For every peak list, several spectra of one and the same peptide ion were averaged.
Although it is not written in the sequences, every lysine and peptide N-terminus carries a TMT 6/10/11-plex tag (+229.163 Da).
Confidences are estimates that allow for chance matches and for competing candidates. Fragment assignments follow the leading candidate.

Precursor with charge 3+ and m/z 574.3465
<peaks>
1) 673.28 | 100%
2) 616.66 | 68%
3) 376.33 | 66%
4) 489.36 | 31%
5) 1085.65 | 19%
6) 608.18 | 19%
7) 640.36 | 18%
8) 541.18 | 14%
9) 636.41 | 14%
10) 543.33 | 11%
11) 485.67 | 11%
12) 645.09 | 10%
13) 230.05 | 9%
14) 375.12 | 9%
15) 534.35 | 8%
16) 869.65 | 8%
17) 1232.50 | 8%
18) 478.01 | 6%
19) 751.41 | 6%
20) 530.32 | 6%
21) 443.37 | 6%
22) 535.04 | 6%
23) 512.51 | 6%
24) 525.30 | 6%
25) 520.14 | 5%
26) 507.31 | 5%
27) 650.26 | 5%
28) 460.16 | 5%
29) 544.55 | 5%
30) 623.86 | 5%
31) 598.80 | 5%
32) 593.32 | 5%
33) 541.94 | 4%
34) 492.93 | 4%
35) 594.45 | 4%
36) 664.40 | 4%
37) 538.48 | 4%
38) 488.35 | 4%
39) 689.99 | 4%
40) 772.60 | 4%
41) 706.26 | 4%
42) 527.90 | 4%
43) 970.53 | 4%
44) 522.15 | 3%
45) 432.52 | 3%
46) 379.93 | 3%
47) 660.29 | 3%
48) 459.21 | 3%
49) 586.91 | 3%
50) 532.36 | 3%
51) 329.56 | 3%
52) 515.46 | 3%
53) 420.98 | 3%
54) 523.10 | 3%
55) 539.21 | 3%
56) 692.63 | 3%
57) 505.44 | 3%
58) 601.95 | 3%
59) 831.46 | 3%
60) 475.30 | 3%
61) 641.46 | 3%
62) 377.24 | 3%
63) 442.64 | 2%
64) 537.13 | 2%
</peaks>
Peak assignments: 673.28 [b10^2], 616.66 [b9^2], 376.33 [y1], 489.36 [y2], 1085.65 [b8], 640.36 [b4], 541.18 [y7^2 or b3], 636.41 [y3], 543.33 [b8^2], 485.67 [b7^2], 534.35 [b8-H2O^2], 869.65 [b6], 751.41 [y4], 970.53 [b7], 641.46 [b4 isotope], 377.24 [y1 isotope]
Hits:
- VVLVDNTDFLK (0.99)
Formula: C74[13C]8H135N15[15N]2O22; Calculated mass: 1720.0177 Da; Matched intensity: 63%; Backbone bonds with an ion: 6 of 10; Order taken from the database: V1-V4, D5-N6

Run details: Species sampled: Zea mays. Ion dissociation was performed by CID. Expect fragment mass errors of up to 0.5 m/z.